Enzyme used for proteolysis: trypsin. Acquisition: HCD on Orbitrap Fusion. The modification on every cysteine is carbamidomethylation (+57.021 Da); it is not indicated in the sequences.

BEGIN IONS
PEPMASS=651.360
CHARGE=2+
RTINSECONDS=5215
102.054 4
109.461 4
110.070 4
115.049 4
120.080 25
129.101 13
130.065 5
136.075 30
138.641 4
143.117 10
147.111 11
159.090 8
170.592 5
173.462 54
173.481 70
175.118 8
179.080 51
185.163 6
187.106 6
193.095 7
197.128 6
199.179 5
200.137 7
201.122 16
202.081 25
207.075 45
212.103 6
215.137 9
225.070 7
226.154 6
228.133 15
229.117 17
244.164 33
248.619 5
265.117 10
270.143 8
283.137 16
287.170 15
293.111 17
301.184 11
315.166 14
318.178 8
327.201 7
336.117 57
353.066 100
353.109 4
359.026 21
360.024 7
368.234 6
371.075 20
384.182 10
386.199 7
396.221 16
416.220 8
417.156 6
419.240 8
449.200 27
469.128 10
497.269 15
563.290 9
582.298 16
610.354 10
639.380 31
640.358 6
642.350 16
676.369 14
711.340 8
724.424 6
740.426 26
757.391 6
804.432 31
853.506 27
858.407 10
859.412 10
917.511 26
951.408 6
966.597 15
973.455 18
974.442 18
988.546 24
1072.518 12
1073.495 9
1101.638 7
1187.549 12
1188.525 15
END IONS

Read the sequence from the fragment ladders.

The precursor, m/z 651.360 with charge state 2+, has neutral mass 1300.705 Da.

y ions read from the C-terminal end; the starting point is water plus a proton (19.018):
y1 147.111: +128.093 = K
y2 244.164: +97.053 = P
y(n) 639.380: +395.216 = unidentified residues
y(n) 740.426: +101.046 = T
y(n) 853.506: +113.080 = L/I
y(n) 966.597: +113.091 = L/I
Interval from the last y ion to the full peptide (MH+): 335.12 = unidentified residues

b ions in order from the N-terminus, measured from a proton (1.007):
b1 207.075: +206.068 = Y with the terminal +43.01
b2 336.117: +129.042 = E
b3 449.200: +113.083 = L/I

These steps get as far as [Carbamyl]-YELLT[395.216 Da]PK, leaving the gaps open. Any L could be I.

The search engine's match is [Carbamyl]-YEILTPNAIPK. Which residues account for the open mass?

PNAI accounts for the 395.216 gap (calc. 395.217).
The whole peptide comes to 1300.703 Da, against 1300.705 measured.

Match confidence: strong, 85%
Fragment assignments:
  336.117 b2
  179.080 a1
  207.075 b1
  244.164 y2
  639.380 y6
  136.075 Y immonium
  449.200 b3
  853.506 y8
  740.426 y7
  642.350 p-H2O++
  283.137 PNA internal
  396.221 PNAI internal
  966.597 y9
  129.101 y1-H2O
  147.111 y1
  384.182 TPNA internal
  226.154 y2-H2O
  102.054 E immonium